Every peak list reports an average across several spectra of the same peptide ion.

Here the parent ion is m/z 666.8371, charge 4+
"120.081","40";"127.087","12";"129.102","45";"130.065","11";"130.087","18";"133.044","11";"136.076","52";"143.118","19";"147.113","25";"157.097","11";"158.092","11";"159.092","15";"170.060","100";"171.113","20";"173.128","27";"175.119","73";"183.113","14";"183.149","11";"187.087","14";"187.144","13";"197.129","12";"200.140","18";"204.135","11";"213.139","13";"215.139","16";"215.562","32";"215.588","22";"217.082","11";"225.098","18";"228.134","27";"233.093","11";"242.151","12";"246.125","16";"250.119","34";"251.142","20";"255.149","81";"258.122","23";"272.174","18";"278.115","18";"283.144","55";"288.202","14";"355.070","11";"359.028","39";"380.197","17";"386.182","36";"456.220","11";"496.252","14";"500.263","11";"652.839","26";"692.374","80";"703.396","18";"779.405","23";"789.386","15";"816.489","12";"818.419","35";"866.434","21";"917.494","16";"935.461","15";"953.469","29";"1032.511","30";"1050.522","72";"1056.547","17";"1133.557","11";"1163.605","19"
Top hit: VTDVQDN[Deamidated]SISVRWLPSSSPVTGYR - strong, 90%
Explained intensity: 31%; Backbone bonds with an ion: 8 of 23; Order taken from the database: V1-W13, P19-V20, T21-Y23
Ions assigned:
"120.081","40" <unassigned>;"127.087","12" <unassigned>;"129.102","45" <unassigned>;"130.065","11" <unassigned>;"130.087","18" <unassigned>;"133.044","11" <unassigned>;"136.076","52" <imm Y>;"143.118","19" <unassigned>;"147.113","25" <unassigned>;"157.097","11" <unassigned>;"158.092","11" <y1-NH3>;"159.092","15" <imm W>;"170.060","100" <unassigned>;"171.113","20" <unassigned>;"173.128","27" <a2>;"175.119","73" <y1>;"183.113","14" <b2-H2O>;"183.149","11" <unassigned>;"187.087","14" <unassigned>;"187.144","13" <unassigned>;"197.129","12" <unassigned>;"200.140","18" <unassigned>;"204.135","11" <unassigned>;"213.139","13" <unassigned>;"215.139","16" <unassigned>;"215.562","32" <unassigned>;"215.588","22" <unassigned>;"217.082","11" <unassigned>;"225.098","18" <unassigned>;"228.134","27" <unassigned>;"233.093","11" <unassigned>;"242.151","12" <unassigned>;"246.125","16" <unassigned>;"250.119","34" <unassigned>;"251.142","20" <unassigned>;"255.149","81" <unassigned>;"258.122","23" <unassigned>;"272.174","18" <unassigned>;"278.115","18" <unassigned>;"283.144","55" <unassigned>;"288.202","14" <unassigned>;"355.070","11" <unassigned>;"359.028","39" <unassigned>;"380.197","17" <unassigned>;"386.182","36" <unassigned>;"456.220","11" <unassigned>;"496.252","14" <y4>;"500.263","11" <unassigned>;"652.839","26" <unassigned>;"692.374","80" <y6>;"703.396","18" <unassigned>;"779.405","23" <y7>;"789.386","15" <unassigned>;"816.489","12" <unassigned>;"818.419","35" <unassigned>;"866.434","21" <y8>;"917.494","16" <unassigned>;"935.461","15" <y9-H2O>;"953.469","29" <y9>;"1032.511","30" <y10-H2O>;"1050.522","72" <y10>;"1056.547","17" <unassigned>;"1133.557","11" <unassigned>;"1163.605","19" <y11>

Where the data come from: The specimen is from Escherichia coli. The experiment used HCD for fragmentation.